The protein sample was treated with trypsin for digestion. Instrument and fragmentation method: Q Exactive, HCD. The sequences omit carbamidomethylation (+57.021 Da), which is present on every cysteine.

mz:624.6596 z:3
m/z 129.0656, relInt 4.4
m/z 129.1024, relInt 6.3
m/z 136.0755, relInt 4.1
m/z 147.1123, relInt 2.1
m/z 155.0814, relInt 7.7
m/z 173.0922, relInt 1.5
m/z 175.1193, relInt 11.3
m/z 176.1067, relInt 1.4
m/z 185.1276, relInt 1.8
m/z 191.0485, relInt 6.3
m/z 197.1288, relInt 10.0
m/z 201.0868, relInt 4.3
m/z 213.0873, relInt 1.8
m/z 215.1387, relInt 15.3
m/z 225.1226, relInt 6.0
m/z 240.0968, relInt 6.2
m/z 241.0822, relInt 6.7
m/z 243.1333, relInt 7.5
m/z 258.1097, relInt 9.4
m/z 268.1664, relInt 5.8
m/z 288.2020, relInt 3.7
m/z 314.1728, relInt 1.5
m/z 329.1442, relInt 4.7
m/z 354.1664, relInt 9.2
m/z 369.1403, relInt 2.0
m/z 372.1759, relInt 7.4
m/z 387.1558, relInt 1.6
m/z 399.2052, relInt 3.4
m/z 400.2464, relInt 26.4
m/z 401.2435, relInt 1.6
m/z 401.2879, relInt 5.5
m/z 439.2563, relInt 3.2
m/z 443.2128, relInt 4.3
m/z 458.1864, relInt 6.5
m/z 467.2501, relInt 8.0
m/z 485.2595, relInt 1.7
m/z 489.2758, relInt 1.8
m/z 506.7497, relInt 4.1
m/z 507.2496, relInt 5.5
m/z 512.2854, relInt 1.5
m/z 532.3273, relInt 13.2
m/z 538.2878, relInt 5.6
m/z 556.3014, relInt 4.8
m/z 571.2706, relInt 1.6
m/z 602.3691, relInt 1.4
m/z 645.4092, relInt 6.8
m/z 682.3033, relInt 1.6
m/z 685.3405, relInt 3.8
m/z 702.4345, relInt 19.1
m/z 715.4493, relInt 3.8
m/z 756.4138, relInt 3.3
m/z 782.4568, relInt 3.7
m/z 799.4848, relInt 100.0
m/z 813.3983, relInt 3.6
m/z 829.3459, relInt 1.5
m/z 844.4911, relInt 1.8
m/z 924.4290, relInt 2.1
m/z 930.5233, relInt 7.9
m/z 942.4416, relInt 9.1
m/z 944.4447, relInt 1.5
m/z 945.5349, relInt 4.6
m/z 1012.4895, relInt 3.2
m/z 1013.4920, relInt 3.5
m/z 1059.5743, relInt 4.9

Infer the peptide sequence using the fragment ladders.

In neutral form, the 3+ precursor at m/z 624.6596 has a mass of 1870.957 Da.

y series, read from the C-terminus, beginning at water plus a proton (19.018):
y1 175.1193: +156.1015 = R
y2 288.2020: +113.0827 = L/I
y3 401.2879: +113.0859 = L/I
y4 532.3273: +131.0394 = M
y5 645.4092: +113.0819 = L/I
y6 702.4345: +57.0253 = G
y7 799.4848: +97.0503 = P
y8 930.5233: +131.0385 = M
y9 1059.5743: +129.0510 = E
Remainder from the last y ion to MH+: 812.39 = a gap of unknown composition

b series (read from the N-terminus; start 1.007, a proton):
b2 243.1333: +242.1260 = possibly E + L/I, or K + N
b3 372.1759: +129.0426 = E
b4 485.2595: +113.0836 = L/I
b5 556.3014: +71.0419 = A
b6 685.3405: +129.0391 = E
b7 813.3983: +128.0578 = Q
b8 942.4416: +129.0433 = E

Combined: {242.1260}ELAEQEMPGLMLLR. These steps give only the mass of each gap. L = Leu or Ile.

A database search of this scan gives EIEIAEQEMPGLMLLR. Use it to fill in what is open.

242.1260 = EI (calculated 242.127)
The whole peptide comes to 1870.953 Da, against 1870.957 measured.

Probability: 0.99
Peak annotations: [(175.1193, "y(1)"), (288.2020, "y(2)"), (401.2879, "y(3)"), (532.3273, "y(4)"), (645.4092, "y(5)"), (702.4345, "y(6)"), (799.4848, "y(7)"), (400.2464, "y(7)^2"), (930.5233, "y(8)"), (1059.5743, "y(9)"), (243.1333, "b(2)"), (372.1759, "b(3)"), (485.2595, "b(4)"), (556.3014, "b(5)"), (685.3405, "b(6)"), (813.3983, "b(7)"), (942.4416, "b(8)"), (782.4568, "y(7)-NH3"), (225.1226, "b(2)-H2O"), (354.1664, "b(3)-H2O"), (467.2501, "b(4)-H2O"), (538.2878, "b(5)-H2O"), (924.4290, "b(8)-H2O"), (215.1387, "a(2)"), (155.0814, "internal PG"), (173.0922, "internal AE-CO"), (185.1276, "internal IA"), (201.0868, "internal AE"), (240.0968, "internal EQ-H2O"), (258.1097, "internal EQ"), (268.1664, "internal PGL"), (314.1728, "internal EIA"), (329.1442, "internal AEQ"), (399.2052, "internal MPGL"), (443.2128, "internal EIAE"), (458.1864, "internal AEQE")]